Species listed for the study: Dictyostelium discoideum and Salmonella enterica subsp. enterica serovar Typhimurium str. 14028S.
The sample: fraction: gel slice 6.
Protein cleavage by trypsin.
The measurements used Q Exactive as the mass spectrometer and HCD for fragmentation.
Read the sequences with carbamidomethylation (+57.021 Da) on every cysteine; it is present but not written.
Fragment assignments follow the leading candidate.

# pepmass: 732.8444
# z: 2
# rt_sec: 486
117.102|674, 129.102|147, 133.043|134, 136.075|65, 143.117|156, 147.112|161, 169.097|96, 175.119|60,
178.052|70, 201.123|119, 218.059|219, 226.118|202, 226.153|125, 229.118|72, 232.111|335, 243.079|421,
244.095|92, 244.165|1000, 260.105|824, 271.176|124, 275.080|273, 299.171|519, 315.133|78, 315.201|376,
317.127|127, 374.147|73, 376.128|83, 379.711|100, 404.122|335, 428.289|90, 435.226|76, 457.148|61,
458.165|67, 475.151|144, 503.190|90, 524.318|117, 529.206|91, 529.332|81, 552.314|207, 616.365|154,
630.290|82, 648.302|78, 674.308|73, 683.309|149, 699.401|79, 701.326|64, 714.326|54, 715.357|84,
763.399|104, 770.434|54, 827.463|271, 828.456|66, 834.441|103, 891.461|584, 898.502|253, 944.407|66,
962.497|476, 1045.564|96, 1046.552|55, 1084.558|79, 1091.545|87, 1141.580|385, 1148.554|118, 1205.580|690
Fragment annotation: y1 147.112; y2 244.165; y3 315.201; y4 428.289; y5 529.332; y6 616.365; y7 763.399; y8 834.441; y9 891.461; y10 962.497; y11 1091.545; y12 1148.554; y13 1205.580; y14 2+ 683.309; b2 260.105; b3 317.127; b4 374.147; b5 503.190; y1-H2O 129.102; y2-H2O 226.153; y7-CH4SO 699.401; y8-CH4SO 770.434; y9-CH4SO 827.463; y10-CH4SO 898.502; y12-CH4SO 1084.558; y13-CH4SO 1141.580; y14-H2O 2+ 674.308; a2 232.111; internal AP 169.097; internal CG 218.059; internal CGG 275.080; internal CGGE 404.122; immonium C(cam) 133.043
Call: VCGGEAGAM(ox)STLAPK (prob. 0.99)
Mods: oxidation on M9
Formula: C59H101N17O22S2
Mass error: -0.4 ppm
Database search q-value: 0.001
Species: Dictyostelium discoideum
Observed mass: 1463.674 Da
Residues whose order the peaks leave open: none